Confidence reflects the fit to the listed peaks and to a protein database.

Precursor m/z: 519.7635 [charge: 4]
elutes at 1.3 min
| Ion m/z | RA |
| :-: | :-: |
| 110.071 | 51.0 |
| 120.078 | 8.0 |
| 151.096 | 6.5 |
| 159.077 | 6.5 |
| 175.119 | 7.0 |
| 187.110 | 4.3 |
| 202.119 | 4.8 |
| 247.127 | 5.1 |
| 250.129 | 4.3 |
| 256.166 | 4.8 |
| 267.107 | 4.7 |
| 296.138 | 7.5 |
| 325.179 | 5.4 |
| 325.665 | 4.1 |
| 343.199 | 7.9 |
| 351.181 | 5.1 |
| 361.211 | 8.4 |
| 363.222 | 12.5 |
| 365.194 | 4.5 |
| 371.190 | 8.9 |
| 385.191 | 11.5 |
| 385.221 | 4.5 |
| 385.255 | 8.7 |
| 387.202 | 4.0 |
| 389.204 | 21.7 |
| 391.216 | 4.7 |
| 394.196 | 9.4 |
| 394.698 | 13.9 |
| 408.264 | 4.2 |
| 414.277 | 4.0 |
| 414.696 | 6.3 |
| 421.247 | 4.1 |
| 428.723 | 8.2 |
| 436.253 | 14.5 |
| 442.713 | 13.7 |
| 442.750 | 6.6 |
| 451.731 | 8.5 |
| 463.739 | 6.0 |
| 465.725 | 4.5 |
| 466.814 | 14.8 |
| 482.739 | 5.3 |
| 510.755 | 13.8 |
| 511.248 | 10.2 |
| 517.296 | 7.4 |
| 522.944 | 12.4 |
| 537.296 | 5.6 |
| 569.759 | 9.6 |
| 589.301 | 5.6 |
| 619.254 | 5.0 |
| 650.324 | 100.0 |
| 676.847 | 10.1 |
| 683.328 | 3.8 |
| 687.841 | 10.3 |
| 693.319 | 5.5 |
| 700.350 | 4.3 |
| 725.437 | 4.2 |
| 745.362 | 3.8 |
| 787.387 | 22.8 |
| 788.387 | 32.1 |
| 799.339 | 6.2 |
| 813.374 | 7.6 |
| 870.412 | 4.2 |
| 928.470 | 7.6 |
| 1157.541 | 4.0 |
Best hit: [TMTpro]-MHEGDEGPGHHHK[TMTpro]
P(correct): 95%
Alternative assignments: none close
Elemental formula: C76[13C]14H136N24[15N]4O26S
Theoretical neutral mass: 2075.0252 Da
Precursor error: -0.2 ppm
Explained intensity: 34%
Bond coverage: 6 of 12
Protein's organism: Homo sapiens
Residues the ladder does not order: H2-E3, G4-E6, G7-P8, G9-H10
Fragment assignments:
650.324 → y(9)-H2O++
110.071 → imm(H)
436.253 → b(1)+
363.222 → y(3)++
687.841 → y(10)++
371.190 → b(4)-H2O++
813.374 → b(12)++
537.296 → y(7)++
408.264 → a(1)+
725.437 → y(3)+
1157.541 → b(8)+

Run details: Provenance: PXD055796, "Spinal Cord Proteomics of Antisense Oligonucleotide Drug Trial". Taxon: Homo sapiens. Sample details: run type: fraction series; material: spinal cord tissue; extract: high-pH reversed-phase peptide fraction; fraction: 60. Cleaved with trypsin. Note that the data were acquired on Orbitrap Astral with HCD fragmentation.